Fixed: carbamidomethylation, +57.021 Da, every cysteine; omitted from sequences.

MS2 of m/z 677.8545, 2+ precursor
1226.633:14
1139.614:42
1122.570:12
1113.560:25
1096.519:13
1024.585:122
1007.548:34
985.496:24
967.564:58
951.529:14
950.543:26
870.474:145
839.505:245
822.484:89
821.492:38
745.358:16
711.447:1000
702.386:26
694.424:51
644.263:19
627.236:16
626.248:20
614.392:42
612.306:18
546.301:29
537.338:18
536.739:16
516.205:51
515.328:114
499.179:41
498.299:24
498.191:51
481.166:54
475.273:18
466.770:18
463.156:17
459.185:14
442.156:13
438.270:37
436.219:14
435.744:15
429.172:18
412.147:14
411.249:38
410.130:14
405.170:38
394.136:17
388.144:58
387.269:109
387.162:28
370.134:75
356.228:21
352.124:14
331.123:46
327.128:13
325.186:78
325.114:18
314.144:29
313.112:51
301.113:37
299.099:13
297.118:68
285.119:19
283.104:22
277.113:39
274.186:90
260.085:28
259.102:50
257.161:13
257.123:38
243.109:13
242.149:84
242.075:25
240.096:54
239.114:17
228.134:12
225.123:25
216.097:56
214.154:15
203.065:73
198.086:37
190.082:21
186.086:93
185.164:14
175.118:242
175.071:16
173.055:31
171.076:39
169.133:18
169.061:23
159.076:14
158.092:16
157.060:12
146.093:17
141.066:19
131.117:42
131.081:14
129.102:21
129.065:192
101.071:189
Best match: GASDGQQPVQLVR (99%)
Chemical formula: C56H95N19O20 | Monoisotopic mass: 1353.7001 Da | Error: -4.2 ppm | Intensity explained: 73% | Bonds covered: 11 of 12 | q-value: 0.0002 | Organism: Nitrospira moscoviensis | Neutral mass: 1353.694 Da | Stretches of unproven order: G1-A2
Ions assigned: 101.071 a2+, 129.065 b2+, 131.081 internal-AS-CO, 141.066 internal-AS-H2O, 158.092 y1-NH3+, 159.076 internal-AS, 173.055 internal-DG, 175.071 internal-SD-CO, 175.118 y1+, 186.086 internal-GQ, 198.086 b3-H2O+, 203.065 internal-SD, 216.097 b3+, 228.134 internal-VQ, 242.075 internal-SDG-H2O, 257.123 internal-QQ, 257.161 y2-NH3+, 260.085 internal-SDG, 274.186 y2+, 301.113 internal-DGQ, 313.112 b4-H2O+, 314.144 internal-GQQ, 325.186 internal-QPV, 331.123 b4+, 356.228 y6++, 370.134 b5-H2O+, 387.269 y3+, 388.144 b5+, 429.172 internal-DGQQ, 438.270 internal-PVQL, 498.191 b6-H2O+, 498.299 y4-NH3+, 499.179 b6-NH3+, 515.328 y4+, 516.205 b6+, 537.338 internal-PVQLV, 614.392 y5+, 626.248 b7-H2O+, 627.236 b7-NH3+, 644.263 b7+, 694.424 y6-NH3+, 711.447 y6+, 822.484 y7-NH3+, 839.505 y7+, 950.543 y8-NH3+, 967.564 y8+, 1024.585 y9+, 1139.614 y10+, 1226.633 y11+
Likely interfering peptide: IQQDPAGVAAATGR/2 at m/z 677.85, with 242.149 b2+, 702.386 y8+, 870.474 y10+, 985.496 y11+, 1113.560 y12+

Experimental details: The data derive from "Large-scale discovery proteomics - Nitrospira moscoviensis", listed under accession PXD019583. Organism: Nitrospira moscoviensis. Conditions of this sample: run type: fraction series; strain: M-1; genome: NZ_CP011801.1; material: cells; medium: NOB mineral salts medium with nitrite; setting: membrane bioreactor, steady state; extract: soluble protein fraction, high pH reversed-phase fractionated; fraction: high pH fraction 3. The enzyme used for digestion was trypsin. The mass spectrometer was Q Exactive.